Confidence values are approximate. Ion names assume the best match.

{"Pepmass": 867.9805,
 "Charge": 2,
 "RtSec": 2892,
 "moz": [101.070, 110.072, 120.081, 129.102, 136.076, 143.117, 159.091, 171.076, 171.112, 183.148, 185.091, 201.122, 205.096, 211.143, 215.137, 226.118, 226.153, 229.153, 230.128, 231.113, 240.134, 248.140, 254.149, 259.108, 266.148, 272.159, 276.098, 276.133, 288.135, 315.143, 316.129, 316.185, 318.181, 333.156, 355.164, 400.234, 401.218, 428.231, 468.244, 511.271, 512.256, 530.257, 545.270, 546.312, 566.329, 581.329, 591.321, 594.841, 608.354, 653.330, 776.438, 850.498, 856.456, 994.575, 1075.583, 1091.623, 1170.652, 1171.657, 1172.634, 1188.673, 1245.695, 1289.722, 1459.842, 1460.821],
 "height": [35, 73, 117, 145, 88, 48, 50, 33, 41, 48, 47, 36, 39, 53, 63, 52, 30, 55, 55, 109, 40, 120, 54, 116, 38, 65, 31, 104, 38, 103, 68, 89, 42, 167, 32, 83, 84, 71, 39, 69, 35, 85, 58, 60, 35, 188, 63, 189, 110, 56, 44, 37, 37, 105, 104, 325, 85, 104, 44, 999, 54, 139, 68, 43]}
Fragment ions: 316.185 (y3 +PSL); 581.329 (y6 +PPA); 994.575 (y10); 1091.623 (y11 +P); 546.312 (y11^2); 1188.673 (y12 +P); 594.841 (y12^2); 1289.722 (y13 +T); 1459.842 (y15 +GL); 276.133 (b2 +QF); 333.156 (b3 +G); 201.122 (y2-18); 1170.652 (y12-18); 1171.657 (y12-17); 259.108 (b2-17); 315.143 (b3-18); 316.129 (b3-17); 428.231 (b4-18); 530.257 (b5-17); 101.070 (a1); 248.140 (a2); 143.117 (GL-28 internal); 171.112 (GL internal); 185.091 (PS internal); 205.096 (FG internal); 215.137 (LT internal); 254.149 (GLT-18 internal); 266.148 (PPA internal); 272.159 (GLT internal); 318.181 (FGL internal); 608.354 (PPGSLR internal); 120.081 (imm(F))
Peptide matches:
1. QFGLTPPGSLRPPAPSL (prob. 99%)
Formula: C80H127N21O22
Error: -0.0 ppm
Bond coverage: 8 of 16
Order taken from the database: Q1-F2, G8-R11, P12-A14, P15-L17

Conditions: The sample: run type: standard. The peptide ions were fragmented by HCD. No biological sample was used; the peptides were synthesised.